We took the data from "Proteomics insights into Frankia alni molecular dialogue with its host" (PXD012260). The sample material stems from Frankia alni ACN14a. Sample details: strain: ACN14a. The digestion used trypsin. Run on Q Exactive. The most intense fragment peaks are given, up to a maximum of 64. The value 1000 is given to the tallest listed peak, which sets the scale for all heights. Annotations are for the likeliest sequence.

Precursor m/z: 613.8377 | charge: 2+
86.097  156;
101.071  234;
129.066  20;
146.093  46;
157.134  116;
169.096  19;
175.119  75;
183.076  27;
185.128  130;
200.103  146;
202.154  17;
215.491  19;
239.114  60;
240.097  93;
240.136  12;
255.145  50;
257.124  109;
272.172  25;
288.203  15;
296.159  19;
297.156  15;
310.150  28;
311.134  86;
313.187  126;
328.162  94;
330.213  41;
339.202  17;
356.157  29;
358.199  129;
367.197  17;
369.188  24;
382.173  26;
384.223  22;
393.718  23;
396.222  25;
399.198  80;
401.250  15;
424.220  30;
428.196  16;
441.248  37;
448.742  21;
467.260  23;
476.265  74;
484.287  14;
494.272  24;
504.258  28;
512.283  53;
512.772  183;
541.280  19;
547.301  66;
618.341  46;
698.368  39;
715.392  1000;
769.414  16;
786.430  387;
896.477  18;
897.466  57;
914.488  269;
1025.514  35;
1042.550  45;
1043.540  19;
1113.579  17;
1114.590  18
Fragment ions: 715.392: y7, 786.430: y8, 914.488: y9, 101.071: imm Q, 86.097: imm L/I, 200.103: int(AQ), 185.128: b2, 358.199: y7²⁺, 313.187: b3, 157.134: a2, 257.124: int(QQ), 328.162: int(AQQ), 399.198: int(AQQA), 175.119: y1, 476.265: y4, 547.301: y5, 897.466: y9-NH3, 512.283: b5, 618.341: y6, 1042.550: y10, 698.368: y7-NH3, 441.248: b4, 1025.514: y10-NH3, 424.220: b4-NH3, 494.272: b5-H2O, 393.718: y8²⁺, 129.066: int(AG), 169.096: int(AP), 296.159: b3-NH3, 541.280: int(PAAGML), 1114.590: y11+i, 1113.579: y11, 428.196: int(PAAGM), 297.156: int(QAP), 288.203: y2, 484.287: a5, 240.136: int(APA)
Candidate: IAQQAPAAGMLR, 0.99
Matched intensity: 79%
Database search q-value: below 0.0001
Taxon: Frankia alni
Observed mass: 1225.661 Da